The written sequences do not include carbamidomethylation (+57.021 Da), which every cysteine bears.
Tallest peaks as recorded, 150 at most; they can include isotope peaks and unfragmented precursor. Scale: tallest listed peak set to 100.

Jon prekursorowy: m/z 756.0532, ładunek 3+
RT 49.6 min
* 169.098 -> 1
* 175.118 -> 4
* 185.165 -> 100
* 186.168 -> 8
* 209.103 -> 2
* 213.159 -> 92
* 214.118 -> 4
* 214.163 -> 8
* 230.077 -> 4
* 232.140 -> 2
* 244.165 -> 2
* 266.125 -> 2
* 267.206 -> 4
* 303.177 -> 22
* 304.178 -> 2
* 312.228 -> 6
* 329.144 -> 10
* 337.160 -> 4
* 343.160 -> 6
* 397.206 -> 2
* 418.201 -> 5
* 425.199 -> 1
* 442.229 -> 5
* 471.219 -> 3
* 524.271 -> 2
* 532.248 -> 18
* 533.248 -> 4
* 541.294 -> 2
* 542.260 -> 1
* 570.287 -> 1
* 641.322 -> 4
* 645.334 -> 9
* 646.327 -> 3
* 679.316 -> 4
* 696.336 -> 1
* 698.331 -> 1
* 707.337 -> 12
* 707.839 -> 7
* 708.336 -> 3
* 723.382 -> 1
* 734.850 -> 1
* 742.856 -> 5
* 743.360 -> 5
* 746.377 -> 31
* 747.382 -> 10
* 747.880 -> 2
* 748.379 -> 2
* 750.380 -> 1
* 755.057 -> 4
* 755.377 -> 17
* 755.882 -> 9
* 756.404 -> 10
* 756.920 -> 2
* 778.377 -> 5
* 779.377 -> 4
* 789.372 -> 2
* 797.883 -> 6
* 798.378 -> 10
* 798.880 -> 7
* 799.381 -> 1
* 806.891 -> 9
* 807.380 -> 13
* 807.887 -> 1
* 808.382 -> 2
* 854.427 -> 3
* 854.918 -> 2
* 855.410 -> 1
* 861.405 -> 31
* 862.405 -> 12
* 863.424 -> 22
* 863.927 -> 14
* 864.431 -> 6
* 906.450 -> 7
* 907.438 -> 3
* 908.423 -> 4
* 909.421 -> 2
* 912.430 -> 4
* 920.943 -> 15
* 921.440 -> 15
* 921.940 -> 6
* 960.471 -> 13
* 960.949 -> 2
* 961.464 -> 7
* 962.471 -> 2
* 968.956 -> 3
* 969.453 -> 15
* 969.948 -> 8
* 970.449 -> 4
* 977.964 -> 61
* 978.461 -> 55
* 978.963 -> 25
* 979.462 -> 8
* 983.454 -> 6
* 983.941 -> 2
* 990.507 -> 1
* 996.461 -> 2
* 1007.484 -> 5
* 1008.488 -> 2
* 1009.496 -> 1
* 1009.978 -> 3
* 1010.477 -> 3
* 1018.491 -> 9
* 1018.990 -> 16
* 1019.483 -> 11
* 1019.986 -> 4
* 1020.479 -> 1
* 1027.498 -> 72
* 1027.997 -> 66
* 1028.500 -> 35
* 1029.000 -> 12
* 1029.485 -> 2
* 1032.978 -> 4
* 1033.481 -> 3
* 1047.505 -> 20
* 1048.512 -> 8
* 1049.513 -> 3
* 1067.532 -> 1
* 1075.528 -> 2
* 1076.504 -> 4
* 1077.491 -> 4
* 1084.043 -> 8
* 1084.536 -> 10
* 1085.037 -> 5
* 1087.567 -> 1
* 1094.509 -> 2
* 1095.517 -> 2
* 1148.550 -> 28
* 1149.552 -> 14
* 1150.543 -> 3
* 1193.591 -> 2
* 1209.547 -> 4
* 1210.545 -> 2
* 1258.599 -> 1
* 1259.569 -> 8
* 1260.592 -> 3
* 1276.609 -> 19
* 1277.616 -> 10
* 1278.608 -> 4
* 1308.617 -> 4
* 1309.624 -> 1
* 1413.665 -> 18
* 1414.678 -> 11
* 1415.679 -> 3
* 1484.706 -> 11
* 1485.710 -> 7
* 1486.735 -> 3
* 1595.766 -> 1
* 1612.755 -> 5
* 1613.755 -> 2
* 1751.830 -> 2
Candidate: VLVNDIQAHQTSVDTLNDAGR
Estimated confidence: very strong, 99%
Other contenders: none close
Mods: none | Elemental formula: C94H156N30O35 | Monoisotopic mass: 2265.1349 Da | Precursor error: +1.2 ppm | Protein: Microtubule-actin cross-linking factor 1 (A0A7M7Q4I4) | Taxon: Nasonia vitripennis | Precursor neutral mass: 2265.138 Da
Annotation:
m/z 185.165: a2
m/z 213.159: b2
m/z 1027.498: y19^2
m/z 1027.997: y19^2 isotope
m/z 977.964: y18^2
m/z 978.461: y18^2 isotope
m/z 1028.500: y19^2 2nd isotope
m/z 746.377: y7
m/z 861.405: y8
m/z 1148.550: y11
m/z 978.963: y18^2 2nd isotope
m/z 303.177: y3
m/z 863.424: y16^2
m/z 1047.505: y10
m/z 1276.609: y12
m/z 1413.665: y13
m/z 532.248: y5
m/z 1018.990: y19-NH3^2
m/z 920.943: y17^2
m/z 921.440: y17^2 isotope
m/z 969.453: y18-NH3^2
m/z 1149.552: y11 isotope
m/z 863.927: y16^2 isotope
m/z 960.471: y9
m/z 1029.000: y19^2 3rd isotope
m/z 707.337: y13^2
m/z 862.405: y8 isotope
m/z 1484.706: y14
m/z 1019.483: y19-NH3^2 isotope
m/z 1414.678: y13 isotope
m/z 747.382: y7 isotope
m/z 798.378: y15-NH3^2
m/z 329.144: internal VND
m/z 1277.616: y12 isotope
m/z 1084.536: y20^2 isotope
m/z 806.891: y15^2
m/z 645.334: y6
m/z 1018.491: y19-H2O^2
m/z 214.163: b2 isotope
m/z 1084.043: y20^2
m/z 1048.512: y10 isotope
m/z 979.462: y18^2 3rd isotope
m/z 186.168: a2 isotope
m/z 969.948: y18-NH3^2 isotope
m/z 1485.710: y14 isotope
m/z 798.880: y15-NH3^2 isotope
m/z 707.839: y13^2 isotope
m/z 312.228: b3
m/z 921.940: y17^2 2nd isotope
m/z 797.883: y15-H2O^2
m/z 343.160: internal NDI
m/z 864.431: y16^2 2nd isotope
m/z 418.201: y4
m/z 1612.755: y15
m/z 742.856: y14^2
m/z 743.360: y14^2 isotope
m/z 442.229: internal LVND
m/z 1085.037: y20^2 2nd isotope
m/z 175.118: y1
m/z 970.449: y18-NH3^2 2nd isotope
m/z 214.118: internal VN
m/z 912.430: y17-NH3^2
m/z 1019.986: y19-NH3^2 2nd isotope
m/z 230.077: internal ND
m/z 533.248: y5 isotope
m/z 337.160: internal QAH
m/z 968.956: y18-H2O^2
m/z 1049.513: y10 2nd isotope
m/z 1415.679: y13 2nd isotope
m/z 471.219: internal NDIQ
m/z 854.427: y16-H2O^2
m/z 708.336: y13^2 2nd isotope
m/z 541.294: b5
m/z 1075.528: y20-NH3^2
m/z 1029.485: y10-H2O
m/z 209.103: internal AH
m/z 304.178: y3 isotope
m/z 232.140: y2
m/z 748.379: y7 2nd isotope
m/z 854.918: y16-NH3^2
m/z 524.271: b5-NH3
m/z 1613.755: y15 isotope
m/z 266.125: internal HQ
m/z 750.380: p-NH3^3
m/z 799.381: y15-NH3^2 2nd isotope
m/z 1258.599: y12-H2O
m/z 1020.479: y19-NH3^2 3rd isotope
m/z 698.331: y13-H2O^2

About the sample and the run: Species of origin: Nasonia vitripennis. The peptides come from proteins digested with trypsin. The mass spectrometer used for acquisition was Q Exactive HF.